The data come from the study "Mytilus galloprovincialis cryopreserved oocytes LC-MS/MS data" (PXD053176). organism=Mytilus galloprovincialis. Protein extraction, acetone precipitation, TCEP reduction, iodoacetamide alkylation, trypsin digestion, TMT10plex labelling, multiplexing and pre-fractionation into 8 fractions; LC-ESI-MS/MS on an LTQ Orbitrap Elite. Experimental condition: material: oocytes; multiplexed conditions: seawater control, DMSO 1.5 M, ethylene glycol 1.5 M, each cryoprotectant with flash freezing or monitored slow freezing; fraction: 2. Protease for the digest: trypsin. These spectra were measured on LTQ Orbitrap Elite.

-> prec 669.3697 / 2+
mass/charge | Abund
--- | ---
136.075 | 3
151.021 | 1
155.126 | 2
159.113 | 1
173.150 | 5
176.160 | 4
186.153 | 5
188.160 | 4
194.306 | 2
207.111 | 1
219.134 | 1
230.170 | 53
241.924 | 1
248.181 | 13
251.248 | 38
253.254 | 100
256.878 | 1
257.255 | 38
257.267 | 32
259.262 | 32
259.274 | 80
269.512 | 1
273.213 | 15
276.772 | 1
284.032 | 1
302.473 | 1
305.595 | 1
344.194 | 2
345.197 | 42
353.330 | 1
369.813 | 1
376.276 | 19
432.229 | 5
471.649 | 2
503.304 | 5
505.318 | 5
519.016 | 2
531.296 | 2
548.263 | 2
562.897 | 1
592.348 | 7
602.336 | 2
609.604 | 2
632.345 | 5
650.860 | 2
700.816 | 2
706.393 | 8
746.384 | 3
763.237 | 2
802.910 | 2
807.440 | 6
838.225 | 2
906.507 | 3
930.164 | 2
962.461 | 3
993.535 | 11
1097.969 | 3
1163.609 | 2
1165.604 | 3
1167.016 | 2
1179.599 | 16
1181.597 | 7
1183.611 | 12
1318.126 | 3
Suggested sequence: (tmt)-DSVNTSEK(tmt) - likely / (tmt)-DSVTNSEK(tmt) - long shot
These differ by one swap of neighbours.
Observed mass: 1336.725 Da
Interpreted peaks (first sequence):
whole tag	230.170
b1	345.197
y1	376.276
b2	432.229
a3	503.304
y2	505.318
b3	531.296
y3	592.348
b5	746.384
y5	807.440
y6	906.507
b7	962.461
y7	993.535